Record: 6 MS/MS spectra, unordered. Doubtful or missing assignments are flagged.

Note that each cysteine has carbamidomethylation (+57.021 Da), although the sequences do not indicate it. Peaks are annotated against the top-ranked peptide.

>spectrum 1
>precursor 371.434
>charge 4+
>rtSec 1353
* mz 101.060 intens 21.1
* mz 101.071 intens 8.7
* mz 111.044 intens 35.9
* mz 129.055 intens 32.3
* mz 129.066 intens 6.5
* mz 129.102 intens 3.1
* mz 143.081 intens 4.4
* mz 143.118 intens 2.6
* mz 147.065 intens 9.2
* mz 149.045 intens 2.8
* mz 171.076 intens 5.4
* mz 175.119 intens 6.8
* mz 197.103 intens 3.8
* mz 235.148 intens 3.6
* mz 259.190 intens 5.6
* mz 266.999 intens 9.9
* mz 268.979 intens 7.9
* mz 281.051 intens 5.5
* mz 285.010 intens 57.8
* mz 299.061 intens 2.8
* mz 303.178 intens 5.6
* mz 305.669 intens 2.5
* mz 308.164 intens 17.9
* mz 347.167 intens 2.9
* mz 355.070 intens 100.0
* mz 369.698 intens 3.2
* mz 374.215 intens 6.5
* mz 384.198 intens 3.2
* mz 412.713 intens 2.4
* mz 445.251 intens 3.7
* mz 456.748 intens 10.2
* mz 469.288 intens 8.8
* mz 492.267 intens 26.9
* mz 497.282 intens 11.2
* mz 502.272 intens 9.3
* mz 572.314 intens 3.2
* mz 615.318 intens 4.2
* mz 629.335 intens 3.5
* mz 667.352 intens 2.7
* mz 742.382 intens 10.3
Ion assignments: imm. Q = 101.071 | y1+ = 175.119 | y7++ = 412.713
Match: AKDDQTPLHCAAR
P(correct): 0.60

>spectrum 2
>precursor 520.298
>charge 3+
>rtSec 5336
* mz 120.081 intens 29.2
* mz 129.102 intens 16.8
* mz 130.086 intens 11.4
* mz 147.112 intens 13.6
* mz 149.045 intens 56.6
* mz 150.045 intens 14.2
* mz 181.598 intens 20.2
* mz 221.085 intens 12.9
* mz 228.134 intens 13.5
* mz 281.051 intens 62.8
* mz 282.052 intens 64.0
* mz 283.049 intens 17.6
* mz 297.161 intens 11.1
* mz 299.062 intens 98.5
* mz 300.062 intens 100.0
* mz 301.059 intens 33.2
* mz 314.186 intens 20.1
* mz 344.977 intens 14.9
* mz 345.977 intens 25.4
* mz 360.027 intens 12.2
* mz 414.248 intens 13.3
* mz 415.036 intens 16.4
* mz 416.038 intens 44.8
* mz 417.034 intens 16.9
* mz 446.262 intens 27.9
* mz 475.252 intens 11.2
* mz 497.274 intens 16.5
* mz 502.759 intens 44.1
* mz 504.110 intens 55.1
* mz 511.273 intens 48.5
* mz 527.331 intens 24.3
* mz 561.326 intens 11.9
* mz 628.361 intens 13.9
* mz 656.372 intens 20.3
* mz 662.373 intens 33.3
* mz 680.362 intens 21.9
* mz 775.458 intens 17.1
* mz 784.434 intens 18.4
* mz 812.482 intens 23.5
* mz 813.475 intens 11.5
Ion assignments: y6+ = 662.373 | b5+ = 527.331 | b6+ = 656.372 | b7+ = 784.434 | y7+ = 775.458 | y1-H2O+ = 129.102 | y1+ = 147.112 | b4+ = 414.248 | y5+ = 561.326 | y1-NH3+ = 130.086
Match: RGLSIEQLTTLAEK
P(correct): 0.90

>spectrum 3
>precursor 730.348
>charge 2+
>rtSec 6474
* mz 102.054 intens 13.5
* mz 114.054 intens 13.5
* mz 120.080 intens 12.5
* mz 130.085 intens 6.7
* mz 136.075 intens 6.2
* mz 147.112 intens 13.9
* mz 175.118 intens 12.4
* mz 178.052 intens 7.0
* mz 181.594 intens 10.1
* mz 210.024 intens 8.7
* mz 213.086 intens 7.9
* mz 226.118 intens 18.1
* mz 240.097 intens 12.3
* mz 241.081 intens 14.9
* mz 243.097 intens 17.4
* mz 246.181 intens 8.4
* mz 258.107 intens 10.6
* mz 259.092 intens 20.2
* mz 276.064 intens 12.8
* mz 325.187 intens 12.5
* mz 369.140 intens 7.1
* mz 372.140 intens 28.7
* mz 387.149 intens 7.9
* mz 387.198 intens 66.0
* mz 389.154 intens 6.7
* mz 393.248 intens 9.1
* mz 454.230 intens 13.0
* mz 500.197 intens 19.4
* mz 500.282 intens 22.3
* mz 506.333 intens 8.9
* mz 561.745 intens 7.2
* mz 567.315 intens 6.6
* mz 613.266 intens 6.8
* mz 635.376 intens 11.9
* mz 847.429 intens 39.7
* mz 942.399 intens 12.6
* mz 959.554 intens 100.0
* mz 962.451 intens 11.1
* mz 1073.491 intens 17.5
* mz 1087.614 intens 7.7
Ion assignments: y3+ = 387.198 | y7+ = 847.429 | y4+ = 500.282 | b9+ = 1073.491 | b8-H2O+ = 942.399 | y1+ = 175.118 | y8+ = 962.451 | y9++ = 561.745 | b5+ = 613.266 | imm. Y = 136.075
Match: [Gln->pyro-Glu]-QLICDPSYIPDR
P(correct): 0.99

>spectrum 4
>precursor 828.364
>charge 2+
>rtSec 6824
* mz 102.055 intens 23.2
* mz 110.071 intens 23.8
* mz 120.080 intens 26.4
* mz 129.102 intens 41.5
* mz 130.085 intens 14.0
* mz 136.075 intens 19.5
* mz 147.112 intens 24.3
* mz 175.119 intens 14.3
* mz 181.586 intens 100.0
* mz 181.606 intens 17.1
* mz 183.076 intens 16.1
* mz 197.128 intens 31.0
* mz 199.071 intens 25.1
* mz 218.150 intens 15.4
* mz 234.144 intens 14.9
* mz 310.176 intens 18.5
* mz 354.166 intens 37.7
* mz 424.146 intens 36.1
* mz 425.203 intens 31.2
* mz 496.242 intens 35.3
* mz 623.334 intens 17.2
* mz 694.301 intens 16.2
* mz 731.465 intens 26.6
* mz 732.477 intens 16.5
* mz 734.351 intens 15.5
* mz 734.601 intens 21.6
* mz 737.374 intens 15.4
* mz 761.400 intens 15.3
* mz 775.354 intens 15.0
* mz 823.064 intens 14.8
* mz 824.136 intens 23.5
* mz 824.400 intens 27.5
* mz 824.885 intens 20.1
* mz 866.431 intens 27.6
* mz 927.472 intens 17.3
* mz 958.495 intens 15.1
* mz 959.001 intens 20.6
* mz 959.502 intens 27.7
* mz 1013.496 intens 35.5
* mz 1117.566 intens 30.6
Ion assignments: y1-H2O+ = 129.102 | y4+ = 496.242 | imm. F = 120.080 | y1+ = 147.112 | imm. H = 110.071 | imm. E = 102.055 | y2+ = 234.144 | y1-NH3+ = 130.085
Match: KFM[Oxidation]DQHPEMDFSK
P(correct): 0.60
Alternative assignments: KFMDQHPEM[Oxidation]DFSK, 0.30
Same sequence; the site is what is uncertain.

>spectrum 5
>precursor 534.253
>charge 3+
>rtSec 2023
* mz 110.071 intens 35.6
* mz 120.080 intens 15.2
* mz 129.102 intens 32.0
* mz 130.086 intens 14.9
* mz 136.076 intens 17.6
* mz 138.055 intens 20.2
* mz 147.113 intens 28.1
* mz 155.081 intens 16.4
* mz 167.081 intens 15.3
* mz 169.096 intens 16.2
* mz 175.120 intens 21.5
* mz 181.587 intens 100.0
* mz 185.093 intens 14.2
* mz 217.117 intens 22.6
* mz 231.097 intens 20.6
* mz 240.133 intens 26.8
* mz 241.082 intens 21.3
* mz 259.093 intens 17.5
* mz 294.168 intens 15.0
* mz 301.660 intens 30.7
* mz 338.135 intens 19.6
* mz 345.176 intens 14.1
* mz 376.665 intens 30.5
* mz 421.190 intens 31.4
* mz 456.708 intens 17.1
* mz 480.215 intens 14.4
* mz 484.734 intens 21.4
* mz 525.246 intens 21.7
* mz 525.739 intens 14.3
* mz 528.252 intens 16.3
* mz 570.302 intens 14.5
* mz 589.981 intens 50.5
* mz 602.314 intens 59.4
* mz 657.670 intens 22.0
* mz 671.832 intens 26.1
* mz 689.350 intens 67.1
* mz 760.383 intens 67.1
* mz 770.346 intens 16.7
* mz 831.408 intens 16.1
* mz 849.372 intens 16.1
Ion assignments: y7+ = 689.350 | y8+ = 760.383 | y6+ = 602.314 | y1-H2O+ = 129.102 | y6++ = 301.660 | y1+ = 147.113 | PAA internal = 240.133 | y16++ = 671.832 | b2-H2O+ = 241.082 | a2+ = 231.097 | b3-H2O+ = 338.135 | b2+ = 259.093 | precursor-H2O+++ = 528.252 | PA internal = 169.096 | SP-H2O internal = 167.081 | y1-NH3+ = 130.086 | b5-H2O+ = 480.215 | SP internal = 185.093 | y7++ = 345.176
Match: EEPAAAGSGAASPSAAEK
P(correct): 0.90

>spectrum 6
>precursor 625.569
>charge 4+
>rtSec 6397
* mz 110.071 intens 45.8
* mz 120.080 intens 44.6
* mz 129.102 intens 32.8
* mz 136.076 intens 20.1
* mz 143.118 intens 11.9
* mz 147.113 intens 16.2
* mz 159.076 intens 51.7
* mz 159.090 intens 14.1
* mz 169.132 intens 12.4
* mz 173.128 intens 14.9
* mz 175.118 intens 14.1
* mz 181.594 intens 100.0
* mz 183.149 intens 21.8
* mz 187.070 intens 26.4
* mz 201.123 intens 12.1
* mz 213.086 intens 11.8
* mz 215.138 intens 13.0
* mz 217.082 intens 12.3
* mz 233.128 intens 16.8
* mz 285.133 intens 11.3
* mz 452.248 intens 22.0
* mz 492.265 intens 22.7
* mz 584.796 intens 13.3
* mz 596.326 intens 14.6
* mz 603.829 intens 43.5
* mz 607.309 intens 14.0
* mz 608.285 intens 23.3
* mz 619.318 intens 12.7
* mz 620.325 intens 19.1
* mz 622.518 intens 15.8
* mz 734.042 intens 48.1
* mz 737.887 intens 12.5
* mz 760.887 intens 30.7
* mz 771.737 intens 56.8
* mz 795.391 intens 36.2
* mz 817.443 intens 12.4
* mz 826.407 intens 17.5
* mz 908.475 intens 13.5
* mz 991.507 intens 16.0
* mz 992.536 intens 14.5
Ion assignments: y20+++ = 771.737 | a2+ = 159.076 | y19+++ = 734.042 | imm. H = 110.071 | imm. F = 120.080 | y7+ = 795.391 | y1-H2O+ = 129.102 | b2+ = 187.070 | y4+ = 452.248 | imm. Y = 136.076 | y1+ = 147.113 | y17-H2O++ = 991.507 | IS-CO internal = 173.128 | b16+++ = 607.309 | y8+ = 908.475 | y10++ = 584.796 | IS internal = 201.123 | FH internal = 285.133
Match: DAISIFHYAKGQPYIDEVGTFK
P(correct): 0.90

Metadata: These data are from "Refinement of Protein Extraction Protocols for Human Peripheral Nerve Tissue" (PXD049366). The analysed material came from Homo sapiens. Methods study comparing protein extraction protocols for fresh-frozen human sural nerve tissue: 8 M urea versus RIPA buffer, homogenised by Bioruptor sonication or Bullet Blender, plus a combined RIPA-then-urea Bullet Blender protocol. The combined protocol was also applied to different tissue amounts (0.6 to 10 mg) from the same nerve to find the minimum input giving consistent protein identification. Proteins were subjected to digestion with trypsin. Fragmentation was carried out by HCD, with Orbitrap Eclipse as the instrument.